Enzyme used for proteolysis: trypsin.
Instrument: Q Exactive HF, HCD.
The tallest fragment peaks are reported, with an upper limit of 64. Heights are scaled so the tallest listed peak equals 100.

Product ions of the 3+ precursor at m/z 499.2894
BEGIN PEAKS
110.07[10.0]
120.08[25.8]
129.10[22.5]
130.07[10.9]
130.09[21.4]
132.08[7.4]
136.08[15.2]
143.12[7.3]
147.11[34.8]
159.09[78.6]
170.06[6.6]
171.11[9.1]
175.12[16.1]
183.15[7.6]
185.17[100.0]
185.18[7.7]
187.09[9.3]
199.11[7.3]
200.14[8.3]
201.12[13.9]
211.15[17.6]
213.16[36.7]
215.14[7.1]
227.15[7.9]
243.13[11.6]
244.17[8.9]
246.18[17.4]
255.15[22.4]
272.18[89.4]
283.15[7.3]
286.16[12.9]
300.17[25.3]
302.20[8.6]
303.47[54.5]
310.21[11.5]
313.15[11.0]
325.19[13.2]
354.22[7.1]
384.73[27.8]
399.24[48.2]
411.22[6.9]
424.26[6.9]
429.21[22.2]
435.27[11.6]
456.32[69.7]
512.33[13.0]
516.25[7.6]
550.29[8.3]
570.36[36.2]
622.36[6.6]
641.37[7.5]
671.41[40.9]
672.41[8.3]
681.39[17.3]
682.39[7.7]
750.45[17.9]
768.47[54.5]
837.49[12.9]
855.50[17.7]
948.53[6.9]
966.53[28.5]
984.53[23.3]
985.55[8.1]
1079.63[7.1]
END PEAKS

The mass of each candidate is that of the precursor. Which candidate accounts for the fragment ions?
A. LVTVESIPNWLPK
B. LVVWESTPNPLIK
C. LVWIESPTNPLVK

Answer: C

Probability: 99%
Assignments:
147.11 → y1
246.18 → y2
456.32 → y4
570.36 → y5
671.41 → y6
768.47 → y7
384.73 → y7++
855.50 → y8
984.53 → y9
213.16 → b2
399.24 → b3
512.33 → b4
641.37 → b5
129.10 → y1-H2O
130.09 → y1-NH3
750.45 → y7-H2O
837.49 → y8-H2O
966.53 → y9-H2O
1079.63 → y10-H2O
185.17 → a2
171.11 → internal PT-CO
183.15 → internal PL-CO
199.11 → internal PT
211.15 → internal PL
215.14 → internal IE-CO
243.13 → internal IE
272.18 → internal WI-CO
286.16 → internal VW
300.17 → internal WI
310.21 → internal PLV
313.15 → internal PTN
325.19 → internal NPL
424.26 → internal NPLV
429.21 → internal WIE
516.25 → internal WIES
622.36 → internal PTNPLV
159.09 → W immonium